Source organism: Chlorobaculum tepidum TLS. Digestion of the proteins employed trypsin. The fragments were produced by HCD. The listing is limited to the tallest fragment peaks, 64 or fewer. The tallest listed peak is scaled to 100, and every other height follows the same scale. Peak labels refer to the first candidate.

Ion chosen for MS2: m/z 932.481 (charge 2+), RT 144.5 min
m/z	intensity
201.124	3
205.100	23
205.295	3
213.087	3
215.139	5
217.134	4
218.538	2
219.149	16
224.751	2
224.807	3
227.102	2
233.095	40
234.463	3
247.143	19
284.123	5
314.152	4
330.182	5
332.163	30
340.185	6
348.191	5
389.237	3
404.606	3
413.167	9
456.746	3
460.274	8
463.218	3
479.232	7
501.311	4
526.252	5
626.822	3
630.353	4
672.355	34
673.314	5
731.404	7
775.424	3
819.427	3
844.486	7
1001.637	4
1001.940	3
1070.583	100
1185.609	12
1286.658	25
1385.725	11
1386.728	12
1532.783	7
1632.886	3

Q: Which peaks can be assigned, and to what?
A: 201.124 internal VT | 205.100 a2 | 213.087 internal DP | 215.139 internal LT | 219.149 internal VF-CO | 227.102 internal PE | 233.095 b2 | 247.143 internal VF | 314.152 b3-H2O | 330.182 internal FVT-H2O | 332.163 b3 | 340.185 internal PEL | 348.191 internal FVT | 463.218 internal FVTD | 479.232 b4 | 501.311 y4 | 630.353 y5 | 731.404 y6 | 844.486 y7 | 1070.583 y9 | 1185.609 y10 | 1286.658 y11 | 1385.725 y12 | 1386.728 y12 M+1 | 1532.783 y13

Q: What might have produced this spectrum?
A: TMVFVTDPELTEVVQR
Certainty: confident, 99%

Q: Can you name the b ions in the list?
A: b2, b3 and b4.

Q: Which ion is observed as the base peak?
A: That's y9 at m/z 1070.583, in other words the last 9 residues (PELTEVVQR), charge 1+.